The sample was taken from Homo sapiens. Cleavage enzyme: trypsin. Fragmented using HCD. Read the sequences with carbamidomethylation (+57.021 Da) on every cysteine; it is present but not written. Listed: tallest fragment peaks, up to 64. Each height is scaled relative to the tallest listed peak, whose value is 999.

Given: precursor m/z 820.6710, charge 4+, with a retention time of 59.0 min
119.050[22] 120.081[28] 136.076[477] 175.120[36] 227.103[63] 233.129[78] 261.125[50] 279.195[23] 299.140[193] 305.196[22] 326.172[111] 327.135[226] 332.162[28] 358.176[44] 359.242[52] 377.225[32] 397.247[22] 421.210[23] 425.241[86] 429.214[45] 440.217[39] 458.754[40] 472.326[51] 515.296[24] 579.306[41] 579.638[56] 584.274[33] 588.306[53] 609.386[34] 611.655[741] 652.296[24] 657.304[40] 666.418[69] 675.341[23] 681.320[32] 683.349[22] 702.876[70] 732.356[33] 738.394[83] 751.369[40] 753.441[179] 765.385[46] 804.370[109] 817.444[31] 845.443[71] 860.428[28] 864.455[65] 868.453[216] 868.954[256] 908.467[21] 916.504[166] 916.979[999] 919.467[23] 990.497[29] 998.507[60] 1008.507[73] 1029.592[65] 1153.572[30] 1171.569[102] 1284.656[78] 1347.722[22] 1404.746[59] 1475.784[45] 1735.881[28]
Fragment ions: y1 +R = 175.120, y3 +AL = 359.242, y4 +L = 472.326, y5 +H = 609.386, y5^2 = 305.196, y7 +SG = 753.441, y7^2 = 377.225, y8 +Y = 916.504, y8^2 = 458.754, y9 +L = 1029.592, y9^2 = 515.296, y13 = 1347.722, y14 +G = 1404.746, y14^2 = 702.876, y15 +A = 1475.784, y15^2 = 738.394, y17^2 +PY = 868.453, y17^3 = 579.306, y18^2 +P = 916.979, y18^3 = 611.655, y19^2 +Y = 998.507, b2 +YY = 327.135, b3 +I = 440.217, b6 +PEV = 765.385, b7 +V = 864.455, b10 +YSG = 1171.569, b11 +L = 1284.656, y18-NH3^2 = 908.467, b10-H2O = 1153.572, a2 = 299.140, internal PE = 227.103, internal YP-CO = 233.129, internal YP = 261.125, internal PEV = 326.172, internal PYA = 332.162, internal YPP = 358.176, internal YSGL = 421.210, internal PEVV = 425.241, internal PPYA = 429.214, internal PEVVY = 588.306, internal PEVVYS = 675.341, F immonium = 120.081, Y immonium = 136.076, y17^3+i = 579.638, y17^2+i = 868.954
Possible peptides:
#1 YYIPEVVYSGLYPPYAGGGGFLYSGHLALR (near certain, 99%)
Elemental formula: C159H223N35O41 | Mass error: +3.3 ppm | Explained intensity: 87% | Taxon: Homo sapiens